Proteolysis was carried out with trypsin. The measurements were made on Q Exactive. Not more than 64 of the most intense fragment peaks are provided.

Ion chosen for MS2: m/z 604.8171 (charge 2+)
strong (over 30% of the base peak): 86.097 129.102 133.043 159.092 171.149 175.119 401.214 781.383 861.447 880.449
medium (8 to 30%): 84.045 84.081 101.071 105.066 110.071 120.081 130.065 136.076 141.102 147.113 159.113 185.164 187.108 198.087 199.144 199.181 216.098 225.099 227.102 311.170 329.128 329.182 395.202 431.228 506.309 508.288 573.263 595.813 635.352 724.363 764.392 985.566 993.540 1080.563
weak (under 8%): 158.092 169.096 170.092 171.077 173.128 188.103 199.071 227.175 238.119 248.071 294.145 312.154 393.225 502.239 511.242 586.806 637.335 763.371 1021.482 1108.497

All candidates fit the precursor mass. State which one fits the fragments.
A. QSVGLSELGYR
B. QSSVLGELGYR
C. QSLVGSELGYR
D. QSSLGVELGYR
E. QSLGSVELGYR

(C)
Matches among the b and y ions: 8 for A, 7 for B, 11 for C, 7 for D and 9 for E.

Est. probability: 0.99
Peak annotations:
mz,ion
84.045,Imm-E-H2O
86.097,Imm-L/I
101.071,a1
136.076,Imm-Y
158.092,y1-NH3
175.119,y1
188.103,a2
198.087,b2-H2O
199.071,b2-NH3
216.098,b2
311.170,b3-H2O
312.154,b3-NH3
329.182,b3
395.202,y3
508.288,y4
595.813,precursor-H2O++
637.335,y5
724.363,y6
763.371,y7-H2O
781.383,y7
880.449,y8
993.540,y9
1080.563,y10
Probably mixed in: VSC(cam)PEEIAFR/2 at m/z 604.29, with b2 187.108, y3 393.225, y4 506.309, y5 635.352, y6 764.392, y7 861.447, y8 1021.482